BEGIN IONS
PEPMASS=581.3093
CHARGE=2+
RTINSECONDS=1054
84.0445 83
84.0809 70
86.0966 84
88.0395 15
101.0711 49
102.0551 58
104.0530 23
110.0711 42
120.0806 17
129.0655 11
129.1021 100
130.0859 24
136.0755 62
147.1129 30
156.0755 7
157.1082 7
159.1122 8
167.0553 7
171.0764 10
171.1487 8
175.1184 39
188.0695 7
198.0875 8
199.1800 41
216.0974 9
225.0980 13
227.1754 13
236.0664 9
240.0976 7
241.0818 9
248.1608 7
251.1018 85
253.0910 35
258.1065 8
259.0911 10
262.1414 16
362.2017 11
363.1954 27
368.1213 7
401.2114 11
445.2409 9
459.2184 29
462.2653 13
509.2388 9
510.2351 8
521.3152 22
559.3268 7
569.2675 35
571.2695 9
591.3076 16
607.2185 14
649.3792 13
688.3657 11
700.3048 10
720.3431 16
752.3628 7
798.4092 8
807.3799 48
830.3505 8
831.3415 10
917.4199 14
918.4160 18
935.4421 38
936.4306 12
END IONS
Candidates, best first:
1. LLQSEEVTSR	99%
Formula: C48H84N14O19 | Theoretical neutral mass: 1160.6037 Da | Mass error: +0.3 ppm | Bond coverage: 7 of 9 | Observed mass: 1160.604 Da | Order not fixed by the main ion series: T8-S9
Peak labels: imm. E-H2O 84.0445 | imm. L/I 86.0966 | imm. Q 101.0711 | imm. E 102.0551 | y1-H2O 157.1082 | y1 175.1184 | a2 199.1800 | b2 227.1754 | y3 363.1954 | y4-NH3 445.2409 | y8-H2O^2+ 459.2184 | y4 462.2653 | y5 591.3076 | y6 720.3431 | y7 807.3799 | y8-H2O 917.4199 | y8-NH3 918.4160 | y8 935.4421

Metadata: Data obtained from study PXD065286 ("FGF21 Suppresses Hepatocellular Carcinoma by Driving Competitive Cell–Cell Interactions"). The material is from Canis lupus familiaris. Conditions of this sample: strain: MDCK; material: cells; genotype: FLAG-tagged ASK1 stable expression with tetracycline-inducible Scrib shRNA; extract: biotin switch, anti-FLAG immunoprecipitation of ASK1, trypsin digest. Enzyme used for proteolysis: trypsin. Acquired on Q Exactive.